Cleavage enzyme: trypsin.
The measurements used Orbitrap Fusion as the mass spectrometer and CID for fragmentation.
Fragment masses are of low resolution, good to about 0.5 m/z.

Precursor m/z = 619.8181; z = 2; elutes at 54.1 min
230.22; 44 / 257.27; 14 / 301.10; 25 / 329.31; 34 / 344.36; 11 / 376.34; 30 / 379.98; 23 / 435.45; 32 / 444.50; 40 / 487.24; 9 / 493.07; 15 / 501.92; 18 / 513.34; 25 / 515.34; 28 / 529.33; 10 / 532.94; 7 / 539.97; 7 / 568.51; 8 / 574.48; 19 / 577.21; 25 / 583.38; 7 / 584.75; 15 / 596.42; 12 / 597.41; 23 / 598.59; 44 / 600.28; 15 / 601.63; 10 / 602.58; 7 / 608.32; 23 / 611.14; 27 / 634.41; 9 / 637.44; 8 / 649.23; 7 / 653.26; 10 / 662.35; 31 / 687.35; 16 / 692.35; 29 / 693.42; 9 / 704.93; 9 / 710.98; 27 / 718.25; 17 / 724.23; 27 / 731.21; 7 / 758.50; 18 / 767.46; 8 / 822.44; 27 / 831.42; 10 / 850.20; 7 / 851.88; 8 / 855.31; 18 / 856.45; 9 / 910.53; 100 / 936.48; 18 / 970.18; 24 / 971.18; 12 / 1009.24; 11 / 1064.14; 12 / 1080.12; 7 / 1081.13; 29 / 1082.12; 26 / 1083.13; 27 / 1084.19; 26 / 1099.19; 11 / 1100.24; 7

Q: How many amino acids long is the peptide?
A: Length: 7 residues.

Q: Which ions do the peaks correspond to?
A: 329.31: b1 | 487.24: a2 | 515.34: b2 | 577.21: y4 | 611.14: p-H2O++ | 634.41: a3 | 662.35: b3 | 724.23: y5 | 822.44: b4 | 910.53: y6 | 936.48: b5

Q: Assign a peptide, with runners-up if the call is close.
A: (tmt)-VWFC(cam)NQR
Match probability: 0.99

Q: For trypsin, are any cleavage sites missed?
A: The peptide contains none.

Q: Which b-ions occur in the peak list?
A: b1, b2, b3, b4 and b5.

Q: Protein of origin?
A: POU domain, class 4, transcription factor 1 (POU4F1, Q01851), residues 401 to 407; number of other genes with the same peptide: 2.